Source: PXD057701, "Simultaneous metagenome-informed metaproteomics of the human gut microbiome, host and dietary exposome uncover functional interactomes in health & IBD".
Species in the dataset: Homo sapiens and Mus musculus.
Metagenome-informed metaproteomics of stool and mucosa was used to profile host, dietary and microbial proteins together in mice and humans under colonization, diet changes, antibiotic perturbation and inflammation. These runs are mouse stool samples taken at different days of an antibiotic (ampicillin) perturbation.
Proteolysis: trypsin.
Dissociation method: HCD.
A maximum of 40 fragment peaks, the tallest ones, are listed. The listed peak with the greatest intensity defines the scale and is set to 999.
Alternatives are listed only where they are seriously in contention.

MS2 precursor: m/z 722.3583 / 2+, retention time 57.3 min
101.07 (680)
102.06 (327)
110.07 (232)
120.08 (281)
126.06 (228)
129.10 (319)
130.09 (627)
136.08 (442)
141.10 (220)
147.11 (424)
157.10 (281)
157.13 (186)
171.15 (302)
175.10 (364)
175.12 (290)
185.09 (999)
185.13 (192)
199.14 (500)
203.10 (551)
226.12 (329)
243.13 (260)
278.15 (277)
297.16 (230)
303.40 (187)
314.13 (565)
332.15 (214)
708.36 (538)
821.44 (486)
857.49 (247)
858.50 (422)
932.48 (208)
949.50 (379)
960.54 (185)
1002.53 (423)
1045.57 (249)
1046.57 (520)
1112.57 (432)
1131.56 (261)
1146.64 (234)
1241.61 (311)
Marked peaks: b2-H2O (185.09); imm(Q) (101.07); y1-NH3 (130.09); b3-H2O (314.13); b2 (203.10); y6 (708.36); y7 (821.44); imm(Y) (136.08); y9 (1112.57); y1 (147.11); y8 (949.50); imm(E) (102.06); y1-H2O (129.10); y10 (1241.61); y2 (278.15); int. LE (243.13); b3 (332.15); y8-NH3 (932.48)
Potential peptides: {"TTEYQLSTLEMK": "99%"}
PTMs: none
Elemental formula: C62H102N14O23S
Theoretical neutral mass: 1442.6963 Da
Source protein: Keratin, type I cytoskeletal 20 (Krt20, Q9D312)
Location: 388-399
Precursor neutral mass: 1442.702 Da